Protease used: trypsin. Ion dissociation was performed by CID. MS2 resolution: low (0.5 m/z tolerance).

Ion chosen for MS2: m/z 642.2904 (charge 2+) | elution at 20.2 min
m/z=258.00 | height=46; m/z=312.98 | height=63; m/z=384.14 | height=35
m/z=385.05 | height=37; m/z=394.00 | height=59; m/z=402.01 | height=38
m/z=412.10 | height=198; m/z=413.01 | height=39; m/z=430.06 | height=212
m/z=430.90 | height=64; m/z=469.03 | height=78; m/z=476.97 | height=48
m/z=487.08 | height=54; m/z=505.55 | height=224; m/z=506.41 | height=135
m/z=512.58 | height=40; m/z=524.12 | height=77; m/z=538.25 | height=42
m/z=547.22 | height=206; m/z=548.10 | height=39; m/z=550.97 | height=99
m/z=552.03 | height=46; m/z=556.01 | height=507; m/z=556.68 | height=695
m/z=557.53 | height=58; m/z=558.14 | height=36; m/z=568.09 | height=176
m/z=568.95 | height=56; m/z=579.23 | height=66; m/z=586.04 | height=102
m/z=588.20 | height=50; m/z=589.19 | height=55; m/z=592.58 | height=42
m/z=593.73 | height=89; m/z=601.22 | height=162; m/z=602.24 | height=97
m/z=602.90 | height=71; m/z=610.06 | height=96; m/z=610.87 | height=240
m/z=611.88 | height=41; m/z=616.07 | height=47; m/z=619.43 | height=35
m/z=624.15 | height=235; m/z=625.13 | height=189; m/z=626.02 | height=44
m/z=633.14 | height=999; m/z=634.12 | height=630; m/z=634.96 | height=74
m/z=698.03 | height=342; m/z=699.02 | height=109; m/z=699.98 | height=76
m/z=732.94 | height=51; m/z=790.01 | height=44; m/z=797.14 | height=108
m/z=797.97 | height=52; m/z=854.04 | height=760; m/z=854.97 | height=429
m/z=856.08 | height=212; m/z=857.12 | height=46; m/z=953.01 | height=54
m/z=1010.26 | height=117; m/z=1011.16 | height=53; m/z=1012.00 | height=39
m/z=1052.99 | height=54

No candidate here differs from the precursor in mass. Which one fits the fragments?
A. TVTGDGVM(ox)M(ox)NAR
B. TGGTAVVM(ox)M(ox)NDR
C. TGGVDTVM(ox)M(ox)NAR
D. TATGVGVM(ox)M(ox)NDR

Best fit: D
Matches (b and y ions) = 0 for A, 6 for B, 2 for C and 13 for D.

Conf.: 99%
Fragment assignments: b4-H2O at 312.98, a5 at 402.01, b5-H2O at 412.10, b5 at 430.06, b5 iso1 at 430.90, b6-H2O at 469.03, y8^2 at 476.97, b6 at 487.08, y9^2 at 505.55, y10-H2O^2 at 547.22, y4 at 550.97, y4 iso1 at 552.03, y10^2 at 556.68, a7 at 558.14, b7-H2O at 568.09, b7-H2O iso1 at 568.95, b7 at 586.04, parent-H2O^2 at 633.14, y5 at 698.03, y5 iso1 at 699.02, y6 at 797.14, y6 iso1 at 797.97, y7 at 854.04, y7 iso1 at 854.97, y9 at 1010.26, y9 iso1 at 1011.16